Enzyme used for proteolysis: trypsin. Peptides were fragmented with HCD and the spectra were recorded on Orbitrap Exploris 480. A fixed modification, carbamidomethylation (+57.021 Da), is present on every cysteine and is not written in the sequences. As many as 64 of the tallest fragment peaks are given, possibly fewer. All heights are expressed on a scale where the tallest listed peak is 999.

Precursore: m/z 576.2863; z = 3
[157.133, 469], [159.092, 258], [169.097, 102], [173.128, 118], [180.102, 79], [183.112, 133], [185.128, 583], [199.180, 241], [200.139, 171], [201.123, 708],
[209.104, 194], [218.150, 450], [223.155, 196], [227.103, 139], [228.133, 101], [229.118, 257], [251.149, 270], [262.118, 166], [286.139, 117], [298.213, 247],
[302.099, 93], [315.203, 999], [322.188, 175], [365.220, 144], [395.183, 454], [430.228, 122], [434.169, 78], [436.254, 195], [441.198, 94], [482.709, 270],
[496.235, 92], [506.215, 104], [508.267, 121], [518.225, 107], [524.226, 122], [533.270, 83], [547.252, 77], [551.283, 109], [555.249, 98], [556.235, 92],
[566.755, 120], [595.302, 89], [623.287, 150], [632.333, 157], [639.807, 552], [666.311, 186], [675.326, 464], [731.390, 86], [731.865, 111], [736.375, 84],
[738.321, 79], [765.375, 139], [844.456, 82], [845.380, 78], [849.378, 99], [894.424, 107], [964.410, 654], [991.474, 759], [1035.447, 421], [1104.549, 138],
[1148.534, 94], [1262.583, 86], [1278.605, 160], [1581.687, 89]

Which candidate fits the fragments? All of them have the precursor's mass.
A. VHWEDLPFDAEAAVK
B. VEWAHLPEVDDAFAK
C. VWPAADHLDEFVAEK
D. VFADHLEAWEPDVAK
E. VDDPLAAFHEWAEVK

Option B. Per candidate, the matched b and y ions number 0 for A, 14 for B, 0 for C, 1 for D and 1 for E.

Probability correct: 0.99
Explained peaks:
  159.092 imm W
  183.112 y3^2
  200.139 y2-H2O
  201.123 a2
  218.150 y2
  229.118 b2
  302.099 int. DDA
  322.188 int. AHL
  365.220 y3
  395.183 int. WAH
  436.254 y4
  441.198 int. PEVD
  496.235 y9^2
  508.267 int. WAHL
  524.226 int. EWAH
  533.270 y5-H2O
  551.283 y5
  623.287 b5
  666.311 y6
  736.375 b6
  765.375 y7
  894.424 y8
  991.474 y9
  1104.549 y10